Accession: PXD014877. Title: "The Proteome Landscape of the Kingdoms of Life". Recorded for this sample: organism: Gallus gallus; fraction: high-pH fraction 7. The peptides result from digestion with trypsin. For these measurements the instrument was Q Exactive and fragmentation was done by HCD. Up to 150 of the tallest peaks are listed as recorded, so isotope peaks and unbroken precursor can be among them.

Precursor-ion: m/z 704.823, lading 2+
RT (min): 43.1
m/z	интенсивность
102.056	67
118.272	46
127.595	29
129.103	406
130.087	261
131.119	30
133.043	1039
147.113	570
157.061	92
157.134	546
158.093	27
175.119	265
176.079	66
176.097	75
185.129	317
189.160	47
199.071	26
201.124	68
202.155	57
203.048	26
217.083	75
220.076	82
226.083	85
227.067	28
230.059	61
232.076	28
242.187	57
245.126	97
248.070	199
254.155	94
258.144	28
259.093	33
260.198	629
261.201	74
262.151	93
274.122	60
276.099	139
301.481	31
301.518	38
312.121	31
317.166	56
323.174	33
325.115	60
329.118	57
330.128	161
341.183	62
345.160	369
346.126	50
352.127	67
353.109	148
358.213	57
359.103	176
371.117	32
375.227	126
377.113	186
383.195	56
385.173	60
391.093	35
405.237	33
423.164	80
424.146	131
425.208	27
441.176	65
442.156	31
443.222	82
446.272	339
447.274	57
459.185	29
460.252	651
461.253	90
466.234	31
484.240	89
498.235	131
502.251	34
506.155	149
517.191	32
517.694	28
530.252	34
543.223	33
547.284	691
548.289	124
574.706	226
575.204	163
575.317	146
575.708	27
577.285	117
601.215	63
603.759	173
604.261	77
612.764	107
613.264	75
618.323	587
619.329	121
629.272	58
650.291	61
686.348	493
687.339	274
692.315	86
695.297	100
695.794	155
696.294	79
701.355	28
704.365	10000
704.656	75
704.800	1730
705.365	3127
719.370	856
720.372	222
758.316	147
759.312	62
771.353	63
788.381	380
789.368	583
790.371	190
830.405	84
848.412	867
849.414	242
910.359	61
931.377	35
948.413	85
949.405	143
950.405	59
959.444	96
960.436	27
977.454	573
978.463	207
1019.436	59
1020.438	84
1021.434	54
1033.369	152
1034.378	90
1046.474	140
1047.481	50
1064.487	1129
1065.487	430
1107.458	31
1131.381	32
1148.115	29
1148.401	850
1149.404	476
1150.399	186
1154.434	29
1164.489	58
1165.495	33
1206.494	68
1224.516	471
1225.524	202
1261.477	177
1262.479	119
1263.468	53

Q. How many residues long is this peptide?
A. It has 13 residues.

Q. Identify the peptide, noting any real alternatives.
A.
1) ALC[Carbamidomethyl]SEETASPTSR [0.99]

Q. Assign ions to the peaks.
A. y10 (1064.49), C(cam) immonium (133.04), y8 (848.41), y7 (719.37), y5 (547.28), y4 (460.25), y6 (618.32), y9 (977.45), a2 (157.13), y11 (1224.52), y10 13C (1065.49), b3 (345.16), b2 (185.13), y1 (175.12), y8 13C (849.41), y7 13C (720.37), y9 13C (978.46), y11 13C (1225.52), int(C[Carbamidomethyl]S) (248.07), int(C[Carbamidomethyl]SE) (377.11), int(C[Carbamidomethyl]SE-18) (359.10), y11-18^2 (603.76), int(C[Carbamidomethyl]SEE) (506.16), y10-18 (1046.47), y5 13C (548.29), y6 13C (619.33), y11^2 (612.76), y2-17 (245.13), y9-18 (959.44), y2 (262.15), y4 13C (461.25), y8-18 (830.41), int(C[Carbamidomethyl]S-28) (220.08), y4-17 (443.22), y11-18^2 13C (604.26), y11^2 13C (613.26), int(SE) (217.08), E immonium (102.06), int(C[Carbamidomethyl]S-18) (230.06), int(LC[Carbamidomethyl]) (274.12), a3 (317.17), int(SEE) (346.13), y10-18 13C (1047.48), b9-18 (931.38), b5-18 (543.22), int(EE) (259.09), y7-18 (701.36), y1-17 (158.09), y9-17 (960.44), int(SE-18) (199.07)

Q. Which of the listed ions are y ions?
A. y1, y2, y4, y5, y6, y7, y8, y9, y10 and y11.

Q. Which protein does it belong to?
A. Nuclear FMR1 interacting protein 2 (NUFIP2, A0A8V1AEP6, Gallus gallus), residues 78 to 90.

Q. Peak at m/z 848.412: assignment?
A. The signal at m/z 848.412 is annotated y8: the last 8 residues (ETASPTSR), charge 1+.

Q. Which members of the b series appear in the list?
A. b2 and b3.